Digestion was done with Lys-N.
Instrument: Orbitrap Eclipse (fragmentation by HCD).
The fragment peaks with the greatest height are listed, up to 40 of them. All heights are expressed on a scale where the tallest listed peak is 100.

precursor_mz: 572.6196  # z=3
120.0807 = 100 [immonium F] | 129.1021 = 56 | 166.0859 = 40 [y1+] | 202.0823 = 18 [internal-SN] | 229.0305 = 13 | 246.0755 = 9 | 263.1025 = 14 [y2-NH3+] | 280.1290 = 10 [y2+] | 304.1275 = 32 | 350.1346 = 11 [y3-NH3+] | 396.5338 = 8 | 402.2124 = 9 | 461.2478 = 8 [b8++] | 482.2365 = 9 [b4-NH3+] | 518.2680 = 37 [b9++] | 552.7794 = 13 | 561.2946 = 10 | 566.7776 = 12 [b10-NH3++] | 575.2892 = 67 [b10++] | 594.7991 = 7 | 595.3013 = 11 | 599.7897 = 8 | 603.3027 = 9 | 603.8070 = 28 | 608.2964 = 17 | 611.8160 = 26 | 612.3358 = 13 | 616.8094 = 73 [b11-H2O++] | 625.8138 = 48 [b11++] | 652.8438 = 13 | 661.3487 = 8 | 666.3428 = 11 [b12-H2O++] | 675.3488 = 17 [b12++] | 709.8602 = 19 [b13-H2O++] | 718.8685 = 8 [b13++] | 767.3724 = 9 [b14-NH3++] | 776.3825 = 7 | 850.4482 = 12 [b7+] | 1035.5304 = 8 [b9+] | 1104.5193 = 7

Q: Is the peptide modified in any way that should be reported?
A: No modifications to list.

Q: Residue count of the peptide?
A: Peptide length = 15 residues.

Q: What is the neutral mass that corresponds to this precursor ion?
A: With 1.00728 as the proton mass, (m/z − 1.00728) × 3 = 1714.837 Da.

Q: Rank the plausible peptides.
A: KNQQITHANNTVSNF 99%

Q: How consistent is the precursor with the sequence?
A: Against the calculated m/z of 572.6202, the error is -1.0 ppm.

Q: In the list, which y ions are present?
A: y1 and y2.